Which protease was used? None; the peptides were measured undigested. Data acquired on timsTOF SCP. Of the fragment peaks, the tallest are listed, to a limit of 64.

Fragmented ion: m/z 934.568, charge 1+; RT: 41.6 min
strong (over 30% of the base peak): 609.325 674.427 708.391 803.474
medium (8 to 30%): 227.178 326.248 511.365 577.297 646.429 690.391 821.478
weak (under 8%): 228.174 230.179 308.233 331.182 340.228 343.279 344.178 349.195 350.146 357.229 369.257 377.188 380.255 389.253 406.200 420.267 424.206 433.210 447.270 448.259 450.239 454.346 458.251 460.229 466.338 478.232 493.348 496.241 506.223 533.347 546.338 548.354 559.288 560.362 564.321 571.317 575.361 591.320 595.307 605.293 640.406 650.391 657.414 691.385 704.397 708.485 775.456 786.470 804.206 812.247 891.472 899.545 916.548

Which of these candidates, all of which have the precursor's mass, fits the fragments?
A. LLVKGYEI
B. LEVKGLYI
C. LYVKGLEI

Answer: A (LLVKGYEI). Compare the matched b and y ions: 10 for A, 3 for B and 3 for C.

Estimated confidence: 0.99
Annotation:
424.206: y3
609.325: y5
708.391: y6
821.478: y7
227.178: b2
326.248: b3
454.346: b4
511.365: b5
674.427: b6
803.474: b7
406.200: y3-H2O
591.320: y5-H2O
690.391: y6-H2O
691.385: y6-NH3
493.348: b5-H2O
657.414: b6-NH3
786.470: b7-NH3
646.429: a6
916.548: precursor-H2O
228.174: int VK
349.195: int KGY
448.259: int VKGY
478.232: int KGYE